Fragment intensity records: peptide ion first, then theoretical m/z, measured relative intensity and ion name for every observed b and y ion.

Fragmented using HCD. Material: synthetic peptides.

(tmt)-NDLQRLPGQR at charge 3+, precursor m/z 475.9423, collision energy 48
  175.1190:35 y1
  229.1295:4 y4++
  303.1775:3 y2
  344.2131:20 b1
  360.1990:11 y3
  363.7221:2 y6++
  428.7455:16 b5++
  457.2518:54 y4
  459.2401:100 b2
  484.2934:9 y8++
  485.2876:3 b6++
  533.8140:1 b7++
  562.3247:2 b8++
  570.3358:14 y5
  572.3242:22 b3
  626.3540:2 b9++
  700.3827:10 b4

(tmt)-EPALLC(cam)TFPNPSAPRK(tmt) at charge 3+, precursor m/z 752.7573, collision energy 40
  315.2184:5 y3++
  350.7370:3 y4++
  359.2128:95 b1
  376.2757:33 y1
  442.7794:18 y6++
  456.2656:14 b2
  499.8009:4 y7++
  527.3027:65 b3
  548.3273:43 y8++
  621.8615:11 y9++
  629.4296:15 y3
  640.3867:100 b4
  672.3853:5 y10++
  700.4667:7 y4
  752.4006:18 y11++
  753.4708:53 b5
  787.4988:6 y5
  808.9426:6 y12++
  865.4847:4 y13++
  884.5515:39 y6
  901.0032:3 y14++
  913.5015:17 b6
  940.9982:2 b15++
  949.5296:11 y15++
  998.5944:14 y7
  1014.5491:15 b7
  1095.6472:85 y8
  1161.6176:6 b8
  1242.7156:16 y9
  1343.7633:12 y10
  1372.7133:2 b10
  1503.7939:14 y11
  1616.8781:7 y12
  1729.9620:2 y13

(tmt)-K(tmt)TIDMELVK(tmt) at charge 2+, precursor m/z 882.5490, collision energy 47
  376.2757:100 y1
  458.7970:58 b4++
  475.3441:30 y2
  524.3173:9 b5++
  587.4281:83 b1
  588.4282:29 y3
  588.8386:10 b6++
  688.4758:36 b2
  717.4708:4 y4
  801.5599:13 b3
  848.5113:9 y5
  916.5868:89 b4
  963.5382:5 y6
  1047.6273:11 b5
  1176.6699:21 b6
  1177.6699:9 y8

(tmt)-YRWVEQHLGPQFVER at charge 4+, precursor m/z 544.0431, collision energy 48
  175.1190:100 y1
  275.1710:25 b2++
  304.1616:18 y2
  368.2106:10 b3++
  393.2336:9 b1
  403.2299:23 y3
  417.7448:13 b4++
  473.2613:4 y8++
  482.2661:77 b5++
  499.2718:10 b10+++
  546.2954:73 b6++
  549.3347:12 b2
  550.2984:39 y4
  614.8249:15 b7++
  671.3669:3 b8++
  678.3569:19 y5
  699.8776:5 b9++
  735.4139:3 b3
  775.4097:13 y6
  832.4312:18 y7
  834.4824:5 b4
  945.5153:3 y8
  963.5250:24 b5
  1091.5835:14 b6

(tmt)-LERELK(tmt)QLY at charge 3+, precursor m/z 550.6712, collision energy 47
  182.0812:48 y1
  295.1652:11 y2
  314.7026:29 b3++
  343.2543:86 b1
  379.2239:21 b4++
  435.7660:10 b5++
  472.2969:100 b2
  589.8584:8 y7++
  614.3949:25 b6++
  628.3979:13 b3
  654.3797:5 y8++
  757.4406:8 b4
  780.4817:17 y4
  870.5247:68 b5
  893.5658:8 y5
  1022.6083:11 y6

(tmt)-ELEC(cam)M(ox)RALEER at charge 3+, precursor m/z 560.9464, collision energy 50
  175.1190:100 y1
  304.1616:75 y2
  359.2128:93 b1
  387.2169:4 y6++
  433.2041:13 y3
  472.2969:57 b2
  546.2882:19 y4
  601.3395:52 b3
  617.3253:34 y5
  689.3388:1 b9++
  761.3701:12 b4

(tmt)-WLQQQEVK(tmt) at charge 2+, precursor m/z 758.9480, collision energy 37
  376.2757:74 y1
  416.2495:100 b1
  475.3441:47 y2
  529.3336:54 b2
  604.3867:29 y3
  657.3922:43 b3
  732.4453:30 y4
  785.4507:25 b4
  860.5039:24 y5
  913.5093:21 b5
  988.5625:23 y6
  1042.5519:29 b6
  1101.6465:27 y7
  1141.6204:12 b7

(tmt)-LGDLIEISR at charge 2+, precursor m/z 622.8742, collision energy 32
  175.1190:49 y1
  262.1510:9 y2
  343.2543:31 b1
  375.2350:48 y3
  400.2757:6 b2
  504.2776:6 y4
  515.3027:100 b3
  617.3617:7 y5
  628.3867:40 b4
  730.4457:88 y6
  741.4708:37 b5
  845.4727:6 y7
  870.5134:94 b6
  902.4942:44 y8
  983.5975:21 b7
  1070.6295:22 b8

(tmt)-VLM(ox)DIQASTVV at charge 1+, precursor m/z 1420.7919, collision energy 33
  329.2386:69 b1
  442.3227:69 b2
  589.3581:20 b3
  704.3850:100 b4
  817.4691:54 b5
  945.5276:57 b6
  1016.5648:41 b7
  1103.5968:20 b8
  1204.6445:22 b9
  1303.7129:15 b10

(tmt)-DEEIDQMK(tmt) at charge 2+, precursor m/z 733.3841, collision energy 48
  345.1971:100 b1
  376.2757:43 y1
  474.2397:69 b2
  507.3162:16 y2
  603.2823:77 b3
  635.3748:12 y3
  716.3664:10 b4
  750.4017:7 y4
  831.3934:42 b5
  863.4858:2 y5
  959.4519:6 b6

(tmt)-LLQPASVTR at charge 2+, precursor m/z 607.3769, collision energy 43
  175.1190:66 y1
  276.1666:12 y2
  315.6821:1 y6++
  343.2543:88 b1
  375.2350:5 y3
  456.3383:63 b2
  462.2671:8 y4
  533.3042:4 y5
  584.3969:100 b3
  630.3569:42 y6
  681.4497:2 b4
  752.4868:10 b5
  758.4155:10 y7
  839.5188:12 b6
  871.4996:21 y8
  938.5872:2 b7

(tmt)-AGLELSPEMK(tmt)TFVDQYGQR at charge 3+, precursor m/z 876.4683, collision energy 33
  120.0811:11 immonium F
  175.1190:50 y1
  301.2073:32 b1
  358.2288:30 b2
  360.1990:10 y3
  471.3128:29 b3
  523.2623:9 y4
  600.3555:72 b4
  651.3209:100 y5
  713.4395:37 b5
  735.8987:4 y10++
  757.9363:11 b10++
  766.3478:12 y6
  800.4716:41 b6
  808.4601:11 b11++
  865.4163:12 y7
  881.9943:10 b12++
  914.4667:21 y13++
  931.5285:7 b13++
  957.9827:9 y14++
  989.0420:28 b14++
  1012.4847:13 y8
  1014.5247:8 y15++
  1026.5669:17 b8
  1053.0713:7 b15++
  1113.5323:18 y9
  1157.6074:6 b9
  1164.0988:6 y18++
  1227.1429:7 b18++
  1470.7903:6 y10

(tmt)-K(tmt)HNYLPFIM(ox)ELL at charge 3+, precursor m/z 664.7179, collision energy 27
  132.1019:4 y1
  245.1860:11 y2
  374.2286:2 y3
  501.3003:4 b4++
  521.2640:3 y4
  557.8423:35 b5++
  606.3687:4 b6++
  679.9029:68 b7++
  736.4449:100 b8++
  809.9626:29 b9++
  874.4839:73 b10++
  878.4692:2 y7
  931.0259:3 b11++
  1114.6774:5 b5

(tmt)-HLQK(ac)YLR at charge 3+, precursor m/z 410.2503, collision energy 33
  175.1190:29 y1
  184.1182:14 b1++
  240.6602:4 b2++
  288.2030:14 y2
  304.6895:10 b3++
  367.2291:100 b1
  389.7423:14 b4++
  451.2664:44 y3
  480.3132:29 b2
  608.3718:12 b3
  621.3719:48 y4
  749.4304:18 y5